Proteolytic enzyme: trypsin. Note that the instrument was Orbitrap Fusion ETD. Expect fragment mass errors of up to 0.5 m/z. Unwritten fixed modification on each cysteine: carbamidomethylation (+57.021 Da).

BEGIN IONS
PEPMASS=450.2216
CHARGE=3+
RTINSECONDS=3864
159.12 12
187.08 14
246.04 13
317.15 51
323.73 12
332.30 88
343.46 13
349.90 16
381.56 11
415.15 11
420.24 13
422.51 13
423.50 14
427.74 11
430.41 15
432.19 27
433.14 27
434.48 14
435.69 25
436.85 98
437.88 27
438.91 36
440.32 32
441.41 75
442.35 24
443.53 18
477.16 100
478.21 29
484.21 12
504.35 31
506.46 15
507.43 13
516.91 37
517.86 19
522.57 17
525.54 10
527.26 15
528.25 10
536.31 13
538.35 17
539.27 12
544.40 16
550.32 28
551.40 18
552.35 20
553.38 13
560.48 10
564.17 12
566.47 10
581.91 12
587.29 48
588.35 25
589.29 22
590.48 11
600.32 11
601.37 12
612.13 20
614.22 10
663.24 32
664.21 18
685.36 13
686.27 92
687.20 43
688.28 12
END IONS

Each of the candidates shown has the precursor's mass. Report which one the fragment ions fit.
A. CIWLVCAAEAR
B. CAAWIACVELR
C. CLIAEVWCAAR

Selected: C, CLIAEVWCAAR.

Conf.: secure
Explained peaks:
* 246.04 = y2 or a2
* 317.15 = y3
* 332.30 = y5^2
* 381.56 = y6^2
* 436.85 = b7^2
* 477.16 = y4
* 478.21 = y4 M+1
* 516.91 = b8^2
* 538.35 = y9^2
* 552.35 = b9^2
* 587.29 = b5
* 588.35 = b5 M+1
* 663.24 = y5
* 664.21 = y5 M+1
* 686.27 = b6
* 687.20 = b6 M+1